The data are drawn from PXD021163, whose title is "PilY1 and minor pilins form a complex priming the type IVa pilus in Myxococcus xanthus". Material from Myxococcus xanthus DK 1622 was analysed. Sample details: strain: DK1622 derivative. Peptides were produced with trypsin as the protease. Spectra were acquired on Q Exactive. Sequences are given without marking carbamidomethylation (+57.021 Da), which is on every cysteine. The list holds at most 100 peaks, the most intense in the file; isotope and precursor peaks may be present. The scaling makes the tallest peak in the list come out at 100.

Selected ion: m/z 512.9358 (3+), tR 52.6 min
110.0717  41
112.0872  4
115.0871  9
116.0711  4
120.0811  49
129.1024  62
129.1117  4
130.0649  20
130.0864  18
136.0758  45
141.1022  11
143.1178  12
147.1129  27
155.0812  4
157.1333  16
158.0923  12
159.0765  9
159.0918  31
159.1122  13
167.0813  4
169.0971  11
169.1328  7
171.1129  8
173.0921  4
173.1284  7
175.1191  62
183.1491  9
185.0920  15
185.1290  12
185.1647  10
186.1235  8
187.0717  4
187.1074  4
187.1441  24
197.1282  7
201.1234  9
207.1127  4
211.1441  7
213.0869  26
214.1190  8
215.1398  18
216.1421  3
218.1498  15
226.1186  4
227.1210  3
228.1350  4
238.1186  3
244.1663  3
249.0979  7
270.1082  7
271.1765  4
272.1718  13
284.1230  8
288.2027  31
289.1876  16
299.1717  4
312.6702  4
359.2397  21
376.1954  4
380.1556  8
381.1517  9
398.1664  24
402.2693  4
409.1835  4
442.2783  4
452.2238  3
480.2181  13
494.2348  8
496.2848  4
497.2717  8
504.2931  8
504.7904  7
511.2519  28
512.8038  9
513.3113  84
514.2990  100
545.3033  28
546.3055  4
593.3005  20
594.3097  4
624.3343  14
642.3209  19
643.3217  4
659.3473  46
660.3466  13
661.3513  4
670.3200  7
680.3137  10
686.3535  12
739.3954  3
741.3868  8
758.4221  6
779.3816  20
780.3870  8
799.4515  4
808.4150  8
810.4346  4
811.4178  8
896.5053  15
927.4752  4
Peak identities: 175.1191 -> y1; 659.3473 -> y6; 110.0717 -> immonium H; 159.0918 -> immonium W; 288.2027 -> y2; 545.3033 -> y5; 359.2397 -> y3; 779.3816 -> b7; 593.3005 -> b6; 642.3209 -> y6-NH3; 624.3343 -> y11-H2O²⁺; 480.2181 -> b5; 660.3466 -> y6 isotope; 158.0923 -> y1-NH3; 381.1517 -> internal DGHA; 780.3870 -> b7 isotope; 741.3868 -> y7-NH3; 758.4221 -> y7; 187.1074 -> a2; 112.0872 -> immonium R-NH3; 271.1765 -> y2-NH3; 546.3055 -> y5 isotope; 927.4752 -> y8-NH3; 409.1835 -> b4; 643.3217 -> y6-NH3 isotope; 661.3513 -> y6 2nd isotope; 129.1117 -> immonium R; 452.2238 -> a5
Top hit: VDGHALWVNGEALR
Assignment confidence: 99%
Mods: none; Chemical formula: C68H105N21O20; Theoretical neutral mass: 1535.7845 Da; Bonds covered: 9 of 13; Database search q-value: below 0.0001; Source protein: Lipoprotein (MXAN_0659, Q1DEJ6)